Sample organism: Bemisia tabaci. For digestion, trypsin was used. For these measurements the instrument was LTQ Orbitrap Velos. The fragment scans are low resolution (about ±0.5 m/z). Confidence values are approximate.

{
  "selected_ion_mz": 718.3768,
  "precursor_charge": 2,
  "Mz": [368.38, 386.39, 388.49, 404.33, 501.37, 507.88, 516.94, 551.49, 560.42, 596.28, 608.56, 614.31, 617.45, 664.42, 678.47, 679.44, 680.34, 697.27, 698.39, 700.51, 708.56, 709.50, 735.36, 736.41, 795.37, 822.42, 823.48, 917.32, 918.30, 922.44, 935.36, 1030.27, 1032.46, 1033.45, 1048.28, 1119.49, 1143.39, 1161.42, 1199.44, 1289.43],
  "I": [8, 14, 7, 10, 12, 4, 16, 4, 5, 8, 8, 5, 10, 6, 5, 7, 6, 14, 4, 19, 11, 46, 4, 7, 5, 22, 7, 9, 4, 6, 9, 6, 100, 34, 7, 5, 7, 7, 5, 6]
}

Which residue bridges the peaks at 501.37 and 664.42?
The difference is 163.05, which corresponds to tyrosine (Y), residue mass 163.06.

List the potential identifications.
  SDGGSPLTGYIIQK (firm, 99%)

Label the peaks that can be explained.
* 404.33 = b(5)+
* 501.37 = y(4)+
* 516.94 = y(9)++
* 560.42 = y(10)++
* 596.28 = b(7)-H2O+
* 608.56 = y(12)-H2O++
* 614.31 = b(7)+
* 617.45 = y(12)++
* 664.42 = y(5)+
* 697.27 = b(8)-H2O+
* 698.39 = b(8)-H2O+ iso1
* 709.50 = p-H2O++
* 822.42 = y(7)+
* 823.48 = y(7)+ iso1
* 917.32 = b(10)-H2O+
* 918.30 = b(10)-H2O+ iso1
* 935.36 = b(10)+ or y(8)+
* 1032.46 = y(9)+
* 1033.45 = y(9)+ iso1
* 1048.28 = b(11)+
* 1119.49 = y(10)+
* 1143.39 = b(12)-H2O+
* 1161.42 = b(12)+
* 1289.43 = b(13)+

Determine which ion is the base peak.
The ion y(9)+ gives the peak at m/z 1032.46; it corresponds to the last 9 residues (PLTGYIIQK), charge 1+.

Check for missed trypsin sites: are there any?
It has none.